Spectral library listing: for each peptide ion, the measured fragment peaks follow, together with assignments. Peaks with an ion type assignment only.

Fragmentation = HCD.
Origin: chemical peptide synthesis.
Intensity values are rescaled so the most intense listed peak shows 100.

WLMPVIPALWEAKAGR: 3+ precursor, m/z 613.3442
141.102 ... 6 (internal-PA-CO)
159.092 ... 32 (Imm-W)
169.098 ... 14 (internal-PA)
169.134 ... 44 (internal-PV-CO)
175.119 ... 16 (y1)
197.129 ... 74 (internal-PV)
272.176 ... 83 (a2)
282.182 ... 13 (internal-IPA)
300.171 ... 35 (b2)
303.178 ... 7 (y3)
310.213 ... 14 (internal-PVI)
328.169 ... 31 (internal-MPV)
413.259 ... 4 (y4-H2O)
431.273 ... 7 (y4)
441.255 ... 5 (internal-LMPV)
465.760 ... 6 (y8++)
501.280 ... 5 (y9++)
502.310 ... 21 (y5)
549.807 ... 29 (y10++)
606.352 ... 5 (y11++)
631.353 ... 18 (y6)
817.432 ... 26 (y7)
930.518 ... 12 (y8)
1001.554 ... 10 (y9)
1081.582 ... 5 (y10-NH3)
1098.606 ... 100 (y10)
1211.691 ... 7 (y11)
Chance of being right: 99%

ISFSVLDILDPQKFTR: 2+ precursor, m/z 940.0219
120.081 ... 12 (Imm-F)
159.113 ... 2 (internal-SV-CO)
173.128 ... 3 (a2)
175.119 ... 4 (y1)
187.108 ... 3 (internal-SV)
201.124 ... 8 (b2)
207.113 ... 3 (internal-SF-CO)
226.119 ... 2 (internal-PQ)
229.118 ... 1 (internal-LD)
235.108 ... 5 (internal-SF)
276.165 ... 3 (y2)
282.181 ... 3 (internal-SVL-H2O)
300.192 ... 2 (internal-SVL)
304.129 ... 9 (internal-SFS-H2O)
316.166 ... 5 (internal-FSV-H2O)
322.140 ... 4 (internal-SFS)
328.187 ... 2 (internal-VLD)
330.181 ... 7 (b3-H2O)
334.176 ... 2 (internal-FSV)
342.202 ... 3 (internal-LDI)
348.193 ... 2 (b3)
354.213 ... 2 (internal-PQK)
415.219 ... 3 (internal-SVLD)
417.213 ... 12 (b4-H2O)
421.208 ... 5 (internal-SFSV)
423.235 ... 3 (y3)
435.224 ... 5 (b4)
506.297 ... 4 (a5)
516.282 ... 8 (b5-H2O)
534.293 ... 5 (b5)
551.330 ... 2 (y4)
673.377 ... 4 (y11++)
722.912 ... 1 (y12++)
723.411 ... 2 (y12++ 13C)
744.394 ... 3 (b7-H2O)
759.418 ... 5 (y6-NH3)
762.405 ... 4 (b7)
766.430 ... 3 (y13++)
776.442 ... 100 (y6)
839.964 ... 2 (y14++)
883.486 ... 2 (y15++)
883.981 ... 2 (y15++ 13C)
891.469 ... 12 (y7)
1004.553 ... 17 (y8)
1117.638 ... 12 (y9)
1232.663 ... 20 (y10)
1345.748 ... 20 (y11)
1444.823 ... 3 (y12)
1531.860 ... 3 (y13)
Chance of being right: 99%

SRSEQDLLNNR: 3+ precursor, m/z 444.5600
175.119 ... 5 (y1)
199.180 ... 5 (internal-LL-CO)
227.114 ... 3 (b2-NH3)
227.175 ... 3 (internal-LL)
244.140 ... 5 (b2)
258.648 ... 5 (y4++)
272.134 ... 3 (y2-NH3)
289.162 ... 6 (y2)
294.640 ... 5 (b5++)
343.641 ... 5 (b6-NH3++)
352.155 ... 12 (b6++)
386.181 ... 11 (y3-NH3)
399.689 ... 2 (b7-H2O++)
400.184 ... 2 (b7-NH3++)
403.205 ... 71 (y3)
408.695 ... 3 (b7++)
460.217 ... 14 (b4)
499.262 ... 5 (y4-NH3)
516.289 ... 100 (y4)
588.273 ... 9 (b5)
629.373 ... 14 (y5)
685.287 ... 2 (b6-H2O)
686.275 ... 6 (b6-NH3)
703.301 ... 81 (b6)
744.400 ... 13 (y6)
799.359 ... 5 (b7-NH3)
816.385 ... 23 (b7)
Chance of being right: 99%

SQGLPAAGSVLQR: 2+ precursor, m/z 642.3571
175.118 ... 1 (y1)
216.098 ... 11 (b2)
273.119 ... 22 (b3)
358.208 ... 28 (a4)
368.193 ... 2 (b4-H2O)
369.177 ... 3 (b4-NH3)
386.203 ... 42 (b4)
416.260 ... 1 (y3)
449.759 ... 14 (y9++)
506.296 ... 2 (y10++)
534.812 ... 2 (y11++)
554.293 ... 2 (b6)
602.365 ... 1 (y5)
607.320 ... 1 (b7-H2O)
625.330 ... 4 (b7)
633.850 ... 6 (precursor-NH3++)
659.383 ... 7 (y6)
730.423 ... 4 (y7)
783.448 ... 1 (y8-H2O)
898.511 ... 100 (y9)
1011.600 ... 1 (y10)
1068.617 ... 9 (y11)
Chance of being right: 99%

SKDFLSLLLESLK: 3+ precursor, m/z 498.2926
120.081 ... 11 (Imm-F)
129.102 ... 17 (y1-H2O)
147.113 ... 22 (y1)
173.128 ... 14 (internal-LS-CO)
201.123 ... 15 (internal-LS)
295.180 ... 12 (y5++)
347.230 ... 14 (y3)
351.722 ... 14 (y6++)
387.213 ... 13 (b7-H2O++)
408.264 ... 15 (y7++)
458.260 ... 13 (y4-H2O)
476.273 ... 27 (y4)
478.230 ... 14 (b4)
492.613 ... 11 (precursor-NH3+++)
589.354 ... 97 (y5)
591.316 ... 17 (b5)
660.335 ... 22 (b6-H2O)
678.347 ... 22 (b6)
702.440 ... 100 (y6)
791.425 ... 45 (b7)
902.551 ... 13 (y8)
904.507 ... 15 (b8)
Chance of being right: 99%